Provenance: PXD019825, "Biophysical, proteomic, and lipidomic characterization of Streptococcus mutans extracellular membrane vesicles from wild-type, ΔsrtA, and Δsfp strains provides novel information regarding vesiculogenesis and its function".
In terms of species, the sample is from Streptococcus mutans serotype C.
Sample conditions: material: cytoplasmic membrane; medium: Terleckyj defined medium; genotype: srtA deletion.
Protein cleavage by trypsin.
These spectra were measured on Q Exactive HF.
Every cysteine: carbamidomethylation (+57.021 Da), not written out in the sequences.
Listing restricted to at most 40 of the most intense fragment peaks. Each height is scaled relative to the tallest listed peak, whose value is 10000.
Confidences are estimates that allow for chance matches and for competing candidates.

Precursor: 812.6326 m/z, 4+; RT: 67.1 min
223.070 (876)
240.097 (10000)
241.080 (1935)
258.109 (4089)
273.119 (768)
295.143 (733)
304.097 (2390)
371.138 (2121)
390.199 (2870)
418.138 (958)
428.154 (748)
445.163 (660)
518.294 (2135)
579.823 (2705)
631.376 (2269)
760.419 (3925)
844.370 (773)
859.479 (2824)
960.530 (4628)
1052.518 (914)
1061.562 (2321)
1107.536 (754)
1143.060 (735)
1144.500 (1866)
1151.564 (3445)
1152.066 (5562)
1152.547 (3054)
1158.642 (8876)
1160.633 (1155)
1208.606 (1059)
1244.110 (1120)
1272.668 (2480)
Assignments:
* 390.20 = y3 +NEK
* 518.29 = y4 +K
* 631.38 = y5 +L
* 760.42 = y6 +E
* 859.48 = y7 +V
* 960.53 = y8 +T
* 1158.64 = y10 +PT
* 579.82 = y10^2+
* 1272.67 = y11 +N
* 1151.56 = y19^2+
* 258.11 = b2 +EQ
* 1144.50 = b20^2+
* 1107.54 = y18-NH3^2+
* 1143.06 = y19-NH3^2+
* 240.10 = b2-H2O
* 241.08 = b2-NH3
* 371.14 = b3-H2O
* 428.15 = b4-H2O
* 273.12 = int. NSA
* 304.10 = int. MGD
* 418.14 = int. MGDN
* 1152.07 = y19^2+ isotope
Suggested sequence: EQMGDNSAIAQEEEKEWNPTTVELKNEK
How sure: 0.90
Close rivals: nothing close
Mods: none
Molecular formula: C136H215N37O53S
Intensity explained: 84%
From protein: Methionine--tRNA ligase (metG, A0AAX1K2M5)
Protein positions: 532-559
Neutral mass: 3246.501 Da
Stretches of unproven order: E1-Q2, M3-I9, A10-W17, P19-T20, N26-K28